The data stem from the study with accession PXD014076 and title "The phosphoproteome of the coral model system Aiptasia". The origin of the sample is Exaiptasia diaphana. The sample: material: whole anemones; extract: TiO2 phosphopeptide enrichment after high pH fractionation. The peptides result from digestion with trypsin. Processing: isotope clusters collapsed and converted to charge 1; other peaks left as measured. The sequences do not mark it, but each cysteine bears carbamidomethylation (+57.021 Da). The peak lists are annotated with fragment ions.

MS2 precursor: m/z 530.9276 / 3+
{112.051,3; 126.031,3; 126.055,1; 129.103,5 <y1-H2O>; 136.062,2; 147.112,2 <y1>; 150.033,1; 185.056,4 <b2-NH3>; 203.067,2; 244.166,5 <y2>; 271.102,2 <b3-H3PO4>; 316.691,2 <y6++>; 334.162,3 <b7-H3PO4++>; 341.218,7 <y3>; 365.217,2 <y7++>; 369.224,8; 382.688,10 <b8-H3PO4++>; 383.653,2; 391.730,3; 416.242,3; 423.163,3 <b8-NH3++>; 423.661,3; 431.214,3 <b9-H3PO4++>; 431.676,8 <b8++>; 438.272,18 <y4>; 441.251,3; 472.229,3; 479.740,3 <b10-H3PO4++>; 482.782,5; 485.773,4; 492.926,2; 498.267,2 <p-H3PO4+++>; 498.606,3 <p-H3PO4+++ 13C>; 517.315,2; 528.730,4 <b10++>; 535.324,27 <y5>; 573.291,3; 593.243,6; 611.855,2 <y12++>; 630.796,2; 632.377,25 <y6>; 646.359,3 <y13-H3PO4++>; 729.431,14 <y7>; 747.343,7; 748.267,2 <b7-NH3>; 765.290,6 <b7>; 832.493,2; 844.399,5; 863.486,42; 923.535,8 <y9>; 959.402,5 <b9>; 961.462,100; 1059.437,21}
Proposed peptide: SNS[Phospho]GNKPPPPPPPPK
Probability: 0.95
Other candidates: S[Phospho]NSGNKPPPPPPPPK - 0.05
Modified residues: phosphorylation on S3 | Calculated mass: 1589.7603 Da | Mass error: +0.4 ppm | Matched intensity: 43% | Observed mass: 1589.761 Da